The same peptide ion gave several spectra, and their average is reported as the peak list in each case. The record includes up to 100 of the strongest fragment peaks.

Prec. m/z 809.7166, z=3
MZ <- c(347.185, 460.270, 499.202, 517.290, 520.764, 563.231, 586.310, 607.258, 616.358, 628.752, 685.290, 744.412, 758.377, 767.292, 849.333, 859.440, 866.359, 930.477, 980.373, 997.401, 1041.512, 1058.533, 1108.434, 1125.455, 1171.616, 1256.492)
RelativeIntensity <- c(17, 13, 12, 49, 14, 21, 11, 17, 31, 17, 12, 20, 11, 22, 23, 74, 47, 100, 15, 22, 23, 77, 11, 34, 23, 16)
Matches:
* YLNSEC[Carbamidomethyl]VMQMLQADQVGLAEK, very high
Molecular formula: C102H167N27O35S3
Monoisotopic mass: 2426.1280 Da
Fragment annotation: 347.185 = y(3), 460.270 = y(4), 517.290 = y(5), 520.764 = y(10)-H2O 2+, 586.310 = y(11) 2+, 607.258 = b(5), 616.358 = y(6), 744.412 = y(7), 767.292 = b(6), 849.333 = b(7)-NH3, 859.440 = y(8), 866.359 = b(7), 930.477 = y(9), 980.373 = b(8)-NH3, 997.401 = b(8), 1041.512 = y(10)-NH3, 1058.533 = y(10), 1108.434 = b(9)-NH3, 1125.455 = b(9), 1171.616 = y(11), 1256.492 = b(10)

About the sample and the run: The sample under study is from Zea mays. Fragmented by CID.